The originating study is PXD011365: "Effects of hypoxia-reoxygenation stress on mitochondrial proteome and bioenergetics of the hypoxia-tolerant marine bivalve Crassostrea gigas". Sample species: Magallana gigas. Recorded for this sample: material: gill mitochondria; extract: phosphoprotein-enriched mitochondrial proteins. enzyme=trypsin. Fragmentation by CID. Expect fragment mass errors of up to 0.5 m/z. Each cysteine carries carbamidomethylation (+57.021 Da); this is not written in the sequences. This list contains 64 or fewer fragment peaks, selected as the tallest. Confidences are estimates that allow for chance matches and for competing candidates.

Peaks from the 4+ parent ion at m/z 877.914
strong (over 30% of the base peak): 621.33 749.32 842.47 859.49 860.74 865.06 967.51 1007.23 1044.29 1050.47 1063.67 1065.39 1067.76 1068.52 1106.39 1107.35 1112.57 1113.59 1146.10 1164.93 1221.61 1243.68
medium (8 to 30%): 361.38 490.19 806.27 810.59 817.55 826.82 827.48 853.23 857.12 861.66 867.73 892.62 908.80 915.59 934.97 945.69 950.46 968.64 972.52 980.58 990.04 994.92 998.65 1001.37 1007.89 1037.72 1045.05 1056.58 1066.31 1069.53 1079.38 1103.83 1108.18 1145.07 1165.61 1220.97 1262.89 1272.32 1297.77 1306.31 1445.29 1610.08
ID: GLATFSLTEDVLKDEYDDLSDLTSMQMESVR [0.99]
Mods: none; Chemical formula: C149H238N36O57S2; Monoisotopic mass: 3507.6273 Da; Explained intensity: 31%; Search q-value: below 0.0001; Residues whose order the peaks leave open: G1-K13, D14-E15, Y16-D17, D18-L19, S20-D21, S24-M25, M27-E28, S29-R31
Identified fragments: y3 361.38; y5 621.33; y6 749.32; y8 967.51; y9 1068.52; y14^2 806.27; y16^2 945.69; y18^2 1067.76; b15^2 810.59; b19^2 1063.67; b21^2 1164.93; b22^2 1220.97; y8-NH3 950.46; b24-H2O^2 1306.31; y4 or b5 490.19; b18^2 or y26^3 1007.23; y8+i 968.64; y9+i 1069.53